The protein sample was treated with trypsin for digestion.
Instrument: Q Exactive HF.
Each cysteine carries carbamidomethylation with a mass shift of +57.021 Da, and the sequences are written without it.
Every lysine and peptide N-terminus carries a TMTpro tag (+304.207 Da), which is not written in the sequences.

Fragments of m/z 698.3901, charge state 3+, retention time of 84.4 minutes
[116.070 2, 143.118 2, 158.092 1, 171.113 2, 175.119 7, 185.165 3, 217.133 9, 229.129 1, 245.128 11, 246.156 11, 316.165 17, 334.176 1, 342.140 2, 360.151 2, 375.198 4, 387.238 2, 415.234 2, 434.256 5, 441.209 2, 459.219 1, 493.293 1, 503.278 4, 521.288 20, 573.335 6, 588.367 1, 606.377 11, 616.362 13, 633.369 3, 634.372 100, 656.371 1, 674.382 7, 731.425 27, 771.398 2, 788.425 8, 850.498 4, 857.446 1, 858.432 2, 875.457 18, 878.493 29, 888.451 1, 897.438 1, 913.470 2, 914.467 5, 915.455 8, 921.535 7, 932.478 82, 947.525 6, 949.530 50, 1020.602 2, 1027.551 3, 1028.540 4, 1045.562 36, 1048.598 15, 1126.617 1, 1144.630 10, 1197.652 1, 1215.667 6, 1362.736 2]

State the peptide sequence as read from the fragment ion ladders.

In neutral form, the 3+ precursor at m/z 698.3901 has a mass of 2092.148 Da.

y ions, from the C-terminus, starting at water plus a proton (19.018):
y1 175.119: +156.101 = R
y2 246.156: +71.037 = A
y3 375.198: +129.042 = E
y5 573.335: +198.137 = perhaps V + V
y6 674.382: +101.047 = T
y7 788.425: +114.043 = N
y8 875.457: +87.032 = S
y9 932.478: +57.021 = G
y10 1045.562: +113.084 = L/I
y11 1144.630: +99.068 = V
y12 1215.667: +71.037 = A
y13 1362.736: +147.069 = F
From the last y ion up to MH+: 730.42 = a gap, not read here

In the b series, reading runs from the N-terminus and begins at a proton (1.007):
b1 434.256: +433.249 = E with the terminal +304.21
b2 521.288: +87.032 = S
b3 634.372: +113.084 = L/I
b4 731.425: +97.053 = P
b5 878.493: +147.068 = F
b6 949.530: +71.037 = A
b7 1048.598: +99.068 = V

Reading, N- to C-terminus: ESLPFAVLGSNT<gap 198.137>EAR (unresolved stretches are given as masses). Mass does not tell L from I, so L stands for either.

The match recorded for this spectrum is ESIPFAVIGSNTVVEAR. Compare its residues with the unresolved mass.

198.137: VV, 198.137 by calculation
Total: 2092.149 Da calculated, 2092.148 Da from the precursor.

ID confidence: 99%
Ion assignments: 143.118 int AV-CO, 158.092 y1-NH3, 171.113 int AV, 175.119 y1, 217.133 int PF-CO, 229.129 y2-NH3, 245.128 int PF, 246.156 y2, 316.165 int PFA, 360.151 int GSNT, 375.198 y3, 415.234 int PFAV, 434.256 b1, 493.293 a2, 503.278 b2-H2O, 521.288 b2, 573.335 y5, 606.377 a3, 616.362 b3-H2O, 634.372 b3, 656.371 y6-H2O, 674.382 y6, 731.425 b4, 771.398 y7-NH3, 788.425 y7, 850.498 a5, 857.446 y8-H2O, 858.432 y8-NH3, 875.457 y8, 878.493 b5, 914.467 y9-H2O, 915.455 y9-NH3, 921.535 a6, 932.478 y9, 949.530 b6, 1020.602 a7, 1027.551 y10-H2O, 1028.540 y10-NH3, 1045.562 y10, 1048.598 b7, 1126.617 y11-H2O, 1144.630 y11, 1197.652 y12-H2O, 1215.667 y12, 1362.736 y13